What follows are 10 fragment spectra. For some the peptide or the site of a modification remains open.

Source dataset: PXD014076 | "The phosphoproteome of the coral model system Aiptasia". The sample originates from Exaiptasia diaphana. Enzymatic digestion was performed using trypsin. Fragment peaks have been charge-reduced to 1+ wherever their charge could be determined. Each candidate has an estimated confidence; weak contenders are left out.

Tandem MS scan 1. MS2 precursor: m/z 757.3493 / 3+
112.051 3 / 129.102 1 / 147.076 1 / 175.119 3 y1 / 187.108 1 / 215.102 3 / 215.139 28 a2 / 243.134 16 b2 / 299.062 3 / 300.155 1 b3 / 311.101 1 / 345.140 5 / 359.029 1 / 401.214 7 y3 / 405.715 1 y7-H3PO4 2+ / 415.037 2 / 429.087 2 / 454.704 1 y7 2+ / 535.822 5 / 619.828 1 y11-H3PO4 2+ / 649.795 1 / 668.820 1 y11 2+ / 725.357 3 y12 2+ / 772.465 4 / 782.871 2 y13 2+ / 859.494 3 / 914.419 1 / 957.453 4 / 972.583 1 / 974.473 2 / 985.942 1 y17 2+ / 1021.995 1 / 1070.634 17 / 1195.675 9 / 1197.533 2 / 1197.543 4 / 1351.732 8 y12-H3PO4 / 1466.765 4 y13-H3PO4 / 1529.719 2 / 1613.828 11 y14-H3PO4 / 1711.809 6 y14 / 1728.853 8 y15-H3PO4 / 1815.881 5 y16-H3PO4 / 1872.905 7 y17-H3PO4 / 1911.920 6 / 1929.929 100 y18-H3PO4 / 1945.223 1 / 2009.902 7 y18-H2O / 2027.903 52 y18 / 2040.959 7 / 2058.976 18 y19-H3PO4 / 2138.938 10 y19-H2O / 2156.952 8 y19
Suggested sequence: LEGGSDFDLSILDRSPS[Phospho]PER (prob. 0.50); or LEGGSDFDLSILDRS[Phospho]PSPER (prob. 0.50)
Too few site-determining ions to place the modification firmly.

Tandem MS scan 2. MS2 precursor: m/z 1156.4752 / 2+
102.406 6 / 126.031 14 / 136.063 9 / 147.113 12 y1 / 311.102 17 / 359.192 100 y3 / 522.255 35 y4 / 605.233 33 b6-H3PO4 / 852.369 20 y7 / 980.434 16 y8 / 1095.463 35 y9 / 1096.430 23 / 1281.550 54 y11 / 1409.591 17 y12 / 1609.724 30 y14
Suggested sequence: AFGS[Phospho]MESLQSVDQSNEYPDK (prob. 0.85); or none of these (prob. 0.15)
Theoretical neutral mass: 2310.9352 Da

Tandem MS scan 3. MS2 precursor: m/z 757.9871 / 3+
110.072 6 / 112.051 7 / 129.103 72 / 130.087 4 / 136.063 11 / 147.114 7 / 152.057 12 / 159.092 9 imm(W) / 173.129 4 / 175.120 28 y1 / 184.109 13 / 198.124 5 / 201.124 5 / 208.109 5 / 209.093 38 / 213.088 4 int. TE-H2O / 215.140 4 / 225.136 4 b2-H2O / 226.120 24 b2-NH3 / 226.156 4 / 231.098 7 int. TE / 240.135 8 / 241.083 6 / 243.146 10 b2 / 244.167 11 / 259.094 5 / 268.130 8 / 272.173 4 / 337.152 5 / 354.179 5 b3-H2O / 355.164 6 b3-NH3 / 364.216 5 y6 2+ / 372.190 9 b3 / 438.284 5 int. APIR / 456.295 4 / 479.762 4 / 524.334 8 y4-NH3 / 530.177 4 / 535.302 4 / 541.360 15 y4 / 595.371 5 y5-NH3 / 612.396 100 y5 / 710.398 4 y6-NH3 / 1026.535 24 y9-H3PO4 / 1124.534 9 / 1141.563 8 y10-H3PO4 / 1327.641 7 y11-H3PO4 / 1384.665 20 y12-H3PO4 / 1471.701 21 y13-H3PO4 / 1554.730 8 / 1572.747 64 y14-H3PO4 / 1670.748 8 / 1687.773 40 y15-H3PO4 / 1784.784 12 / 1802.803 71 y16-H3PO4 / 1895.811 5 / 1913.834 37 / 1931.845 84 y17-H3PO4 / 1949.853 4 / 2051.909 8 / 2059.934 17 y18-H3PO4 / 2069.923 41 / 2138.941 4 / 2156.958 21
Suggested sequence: NKEDDTSGWDS[Phospho]TEDAPIRR (prob. 0.60); or NKEDDTSGWDST[Phospho]EDAPIRR (prob. 0.35)
Too few site-determining ions to place the modification firmly.

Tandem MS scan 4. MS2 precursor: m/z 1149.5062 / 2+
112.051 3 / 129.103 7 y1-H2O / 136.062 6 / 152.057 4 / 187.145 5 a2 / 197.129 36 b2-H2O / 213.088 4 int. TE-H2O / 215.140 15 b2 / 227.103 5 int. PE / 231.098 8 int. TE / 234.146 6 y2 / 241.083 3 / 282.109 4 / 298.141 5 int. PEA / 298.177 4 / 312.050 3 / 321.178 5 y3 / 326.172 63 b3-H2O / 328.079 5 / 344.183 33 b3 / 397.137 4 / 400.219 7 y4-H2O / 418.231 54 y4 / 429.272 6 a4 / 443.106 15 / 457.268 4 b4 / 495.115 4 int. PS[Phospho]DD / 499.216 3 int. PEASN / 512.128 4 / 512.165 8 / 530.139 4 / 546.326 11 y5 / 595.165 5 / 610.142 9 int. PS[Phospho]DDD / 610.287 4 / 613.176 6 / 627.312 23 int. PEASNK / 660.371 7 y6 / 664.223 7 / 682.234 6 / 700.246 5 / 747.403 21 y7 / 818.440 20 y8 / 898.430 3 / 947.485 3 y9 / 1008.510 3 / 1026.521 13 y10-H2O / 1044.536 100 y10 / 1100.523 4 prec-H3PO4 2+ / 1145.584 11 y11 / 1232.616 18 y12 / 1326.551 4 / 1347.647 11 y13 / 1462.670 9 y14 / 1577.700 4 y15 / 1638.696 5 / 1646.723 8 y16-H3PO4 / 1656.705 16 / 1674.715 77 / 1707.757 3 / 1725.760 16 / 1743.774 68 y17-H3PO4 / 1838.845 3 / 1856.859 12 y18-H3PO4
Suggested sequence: ITELPS[Phospho]DDDSTPEASNKPSSK (prob. 0.99)
Theoretical neutral mass: 2296.9948 Da

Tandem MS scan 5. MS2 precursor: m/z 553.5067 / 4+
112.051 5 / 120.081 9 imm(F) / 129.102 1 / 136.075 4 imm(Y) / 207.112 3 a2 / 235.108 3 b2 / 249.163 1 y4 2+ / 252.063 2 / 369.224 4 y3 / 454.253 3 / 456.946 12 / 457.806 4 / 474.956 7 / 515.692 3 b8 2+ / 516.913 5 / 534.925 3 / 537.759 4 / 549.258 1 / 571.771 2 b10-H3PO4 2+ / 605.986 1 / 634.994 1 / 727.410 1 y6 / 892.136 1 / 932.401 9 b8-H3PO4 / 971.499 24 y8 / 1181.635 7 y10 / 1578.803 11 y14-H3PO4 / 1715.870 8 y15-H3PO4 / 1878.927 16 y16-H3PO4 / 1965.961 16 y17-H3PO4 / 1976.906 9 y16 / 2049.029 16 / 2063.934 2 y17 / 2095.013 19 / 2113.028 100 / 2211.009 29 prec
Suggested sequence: FSYHGS[Phospho]RDPIPM[Oxidation]TEKPPR (prob. 0.98)
Theoretical neutral mass: 2209.9980 Da

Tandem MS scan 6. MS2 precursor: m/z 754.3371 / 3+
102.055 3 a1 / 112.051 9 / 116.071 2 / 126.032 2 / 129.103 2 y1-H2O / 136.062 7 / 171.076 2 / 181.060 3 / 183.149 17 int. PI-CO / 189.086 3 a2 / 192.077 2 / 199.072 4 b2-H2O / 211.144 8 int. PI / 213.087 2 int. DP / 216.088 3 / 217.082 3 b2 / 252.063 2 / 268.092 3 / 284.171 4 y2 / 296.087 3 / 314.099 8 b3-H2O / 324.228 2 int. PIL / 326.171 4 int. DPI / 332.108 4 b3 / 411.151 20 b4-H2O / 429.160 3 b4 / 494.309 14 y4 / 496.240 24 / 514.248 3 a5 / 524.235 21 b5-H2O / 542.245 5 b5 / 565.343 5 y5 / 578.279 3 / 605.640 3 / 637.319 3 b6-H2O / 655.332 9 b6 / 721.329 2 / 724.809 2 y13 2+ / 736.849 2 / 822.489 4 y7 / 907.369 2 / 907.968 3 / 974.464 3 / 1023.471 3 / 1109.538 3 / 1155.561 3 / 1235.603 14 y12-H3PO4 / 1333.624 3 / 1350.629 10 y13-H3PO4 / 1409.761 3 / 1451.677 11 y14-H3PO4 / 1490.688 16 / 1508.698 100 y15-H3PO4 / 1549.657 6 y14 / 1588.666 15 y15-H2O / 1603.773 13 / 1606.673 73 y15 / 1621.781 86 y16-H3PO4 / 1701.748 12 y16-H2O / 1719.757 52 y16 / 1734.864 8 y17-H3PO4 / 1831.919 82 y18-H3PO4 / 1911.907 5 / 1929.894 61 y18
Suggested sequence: ESDPILGTDGS[Phospho]GDDEKAPLHK (prob. 0.99)
Theoretical neutral mass: 2259.9897 Da

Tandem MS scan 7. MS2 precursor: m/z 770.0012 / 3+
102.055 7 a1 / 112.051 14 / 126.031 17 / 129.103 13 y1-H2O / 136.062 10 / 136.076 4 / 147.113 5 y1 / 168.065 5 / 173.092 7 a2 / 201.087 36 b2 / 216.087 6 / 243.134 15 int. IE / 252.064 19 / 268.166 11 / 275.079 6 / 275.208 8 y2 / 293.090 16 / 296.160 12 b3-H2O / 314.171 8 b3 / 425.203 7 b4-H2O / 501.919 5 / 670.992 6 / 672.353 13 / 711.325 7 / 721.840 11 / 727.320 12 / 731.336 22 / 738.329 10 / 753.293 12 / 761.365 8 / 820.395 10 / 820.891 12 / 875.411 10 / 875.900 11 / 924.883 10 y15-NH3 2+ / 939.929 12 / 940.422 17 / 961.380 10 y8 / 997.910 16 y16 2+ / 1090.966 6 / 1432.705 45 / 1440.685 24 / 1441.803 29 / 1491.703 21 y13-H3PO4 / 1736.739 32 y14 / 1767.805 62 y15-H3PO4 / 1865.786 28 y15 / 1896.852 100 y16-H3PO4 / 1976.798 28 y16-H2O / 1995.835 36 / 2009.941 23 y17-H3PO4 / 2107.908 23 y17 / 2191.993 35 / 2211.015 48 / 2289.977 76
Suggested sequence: EAIEEFNKEQESES[Phospho]SSEKK (prob. 0.30); or EAIEEFNKEQESESS[Phospho]SEKK (prob. 0.25); or EAIEEFNKEQES[Phospho]ESSSEKK (prob. 0.20); or EAIEEFNKEQESESSS[Phospho]EKK (prob. 0.20)
Too few site-determining ions to place the modification firmly.

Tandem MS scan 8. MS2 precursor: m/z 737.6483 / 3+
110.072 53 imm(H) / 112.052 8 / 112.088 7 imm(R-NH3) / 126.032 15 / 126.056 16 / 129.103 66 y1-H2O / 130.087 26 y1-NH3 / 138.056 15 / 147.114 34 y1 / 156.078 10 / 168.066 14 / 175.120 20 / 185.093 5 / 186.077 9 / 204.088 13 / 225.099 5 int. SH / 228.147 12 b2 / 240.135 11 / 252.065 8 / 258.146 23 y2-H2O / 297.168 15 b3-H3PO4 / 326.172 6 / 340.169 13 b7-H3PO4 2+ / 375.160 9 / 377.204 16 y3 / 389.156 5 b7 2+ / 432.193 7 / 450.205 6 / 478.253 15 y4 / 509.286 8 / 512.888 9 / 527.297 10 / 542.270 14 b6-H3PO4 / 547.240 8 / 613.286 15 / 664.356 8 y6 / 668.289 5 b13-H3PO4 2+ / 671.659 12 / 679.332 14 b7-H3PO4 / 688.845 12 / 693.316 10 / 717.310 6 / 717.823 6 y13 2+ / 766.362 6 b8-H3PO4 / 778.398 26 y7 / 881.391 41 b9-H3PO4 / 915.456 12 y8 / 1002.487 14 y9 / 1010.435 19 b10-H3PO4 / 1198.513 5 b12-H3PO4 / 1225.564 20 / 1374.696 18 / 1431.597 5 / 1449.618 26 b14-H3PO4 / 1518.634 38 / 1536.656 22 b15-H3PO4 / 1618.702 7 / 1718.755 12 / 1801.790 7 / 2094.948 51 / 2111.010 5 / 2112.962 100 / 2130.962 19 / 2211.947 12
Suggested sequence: RAS[Phospho]TGSHSDETSHNSVTTEK (prob. 0.60); or RASTGS[Phospho]HSDETSHNSVTTEK (prob. 0.25); or RAST[Phospho]GSHSDETSHNSVTTEK (prob. 0.10)
Too few site-determining ions to place the modification firmly.

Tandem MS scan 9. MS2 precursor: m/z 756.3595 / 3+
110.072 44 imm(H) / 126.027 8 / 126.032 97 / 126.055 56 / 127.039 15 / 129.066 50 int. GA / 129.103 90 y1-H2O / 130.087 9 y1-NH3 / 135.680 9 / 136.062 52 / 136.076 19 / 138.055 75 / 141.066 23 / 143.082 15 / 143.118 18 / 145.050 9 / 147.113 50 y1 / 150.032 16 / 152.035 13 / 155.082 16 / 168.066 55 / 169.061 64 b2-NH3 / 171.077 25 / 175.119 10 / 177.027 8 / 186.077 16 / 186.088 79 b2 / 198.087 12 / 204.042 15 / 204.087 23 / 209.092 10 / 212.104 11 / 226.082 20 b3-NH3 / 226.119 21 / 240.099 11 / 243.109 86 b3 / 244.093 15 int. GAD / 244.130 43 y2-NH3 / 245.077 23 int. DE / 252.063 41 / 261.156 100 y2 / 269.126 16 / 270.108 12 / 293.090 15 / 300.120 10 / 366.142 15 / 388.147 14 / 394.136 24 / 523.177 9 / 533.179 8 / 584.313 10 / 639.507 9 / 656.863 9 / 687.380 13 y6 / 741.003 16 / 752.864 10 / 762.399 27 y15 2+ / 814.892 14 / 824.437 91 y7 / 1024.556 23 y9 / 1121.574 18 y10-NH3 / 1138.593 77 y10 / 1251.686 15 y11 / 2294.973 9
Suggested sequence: GQGADEADGGSAINTVHQNAINK (prob. 0.90)
Theoretical neutral mass: 2266.0574 Da

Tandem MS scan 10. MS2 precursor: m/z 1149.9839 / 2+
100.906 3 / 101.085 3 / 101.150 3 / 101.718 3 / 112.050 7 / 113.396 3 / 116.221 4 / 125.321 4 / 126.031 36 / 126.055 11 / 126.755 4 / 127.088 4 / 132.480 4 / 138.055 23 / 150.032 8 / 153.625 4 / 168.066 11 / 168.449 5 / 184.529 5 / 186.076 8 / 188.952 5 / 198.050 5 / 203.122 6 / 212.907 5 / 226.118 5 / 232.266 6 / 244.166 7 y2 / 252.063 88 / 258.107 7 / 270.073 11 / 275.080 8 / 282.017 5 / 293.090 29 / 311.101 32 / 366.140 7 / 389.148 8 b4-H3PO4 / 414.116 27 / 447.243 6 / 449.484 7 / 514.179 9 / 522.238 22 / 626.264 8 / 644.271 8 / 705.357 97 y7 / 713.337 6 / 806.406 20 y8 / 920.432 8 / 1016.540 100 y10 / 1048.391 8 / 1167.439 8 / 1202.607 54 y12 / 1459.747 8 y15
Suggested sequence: S[Phospho]MSTSS[Phospho]VGSLGEPLTPGGSYPK (prob. 0.50); or S[Phospho]MSTS[Phospho]SVGSLGEPLTPGGSYPK (prob. 0.20); or SMS[Phospho]TSS[Phospho]VGSLGEPLTPGGSYPK (prob. 0.05); or none of these (prob. 0.25)
Too few site-determining ions to place the modification firmly.